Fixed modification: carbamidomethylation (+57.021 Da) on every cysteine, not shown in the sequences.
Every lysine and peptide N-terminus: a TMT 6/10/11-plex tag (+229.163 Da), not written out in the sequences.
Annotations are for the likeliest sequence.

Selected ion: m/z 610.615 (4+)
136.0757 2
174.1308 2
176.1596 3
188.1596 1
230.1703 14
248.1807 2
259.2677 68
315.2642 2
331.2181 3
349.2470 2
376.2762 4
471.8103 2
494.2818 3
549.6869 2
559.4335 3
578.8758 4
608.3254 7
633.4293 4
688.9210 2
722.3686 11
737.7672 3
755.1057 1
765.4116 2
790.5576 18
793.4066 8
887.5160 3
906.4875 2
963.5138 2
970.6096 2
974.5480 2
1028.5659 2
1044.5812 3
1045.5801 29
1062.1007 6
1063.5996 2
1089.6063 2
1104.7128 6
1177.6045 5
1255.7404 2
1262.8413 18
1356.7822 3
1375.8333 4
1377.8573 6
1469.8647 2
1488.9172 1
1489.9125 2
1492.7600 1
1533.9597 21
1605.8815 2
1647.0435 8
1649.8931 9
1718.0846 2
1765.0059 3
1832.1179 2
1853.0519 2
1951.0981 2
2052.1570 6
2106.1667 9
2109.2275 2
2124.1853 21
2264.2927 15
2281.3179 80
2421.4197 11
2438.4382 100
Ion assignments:
- y1, 376.2762
- y3, 790.5576
- y5, 1262.8413
- y6, 1377.8573
- y8, 1533.9597
- y9, 1647.0435
- y9+++, 549.6869
- y10, 1718.0846
- y11, 1832.1179
- y13, 2109.2275
- b1, 331.2181
- b2, 494.2818
- b3, 608.3254
- b4, 722.3686
- b5, 793.4066
- b6, 906.4875
- b7, 963.5138
- b9, 1177.6045
- b11, 1649.8931
- a5, 765.4116
- imm(Y), 136.0757
- tag ion, 230.1703
Best hit: TYNNAIGVDKN[Deamidated]GKK [secure]
Mods: deamidation on N11 | Monoisotopic mass: 2438.4304 Da | Bonds covered: 11 of 13

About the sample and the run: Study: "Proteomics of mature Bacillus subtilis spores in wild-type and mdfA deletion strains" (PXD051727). The sample was taken from Bacillus subtilis PY79. Experimental condition: strain: PY79; material: mature spores; extract: high pH reversed-phase peptide fraction; fraction: 5. Digested with trypsin. Instrument of acquisition: Orbitrap Fusion.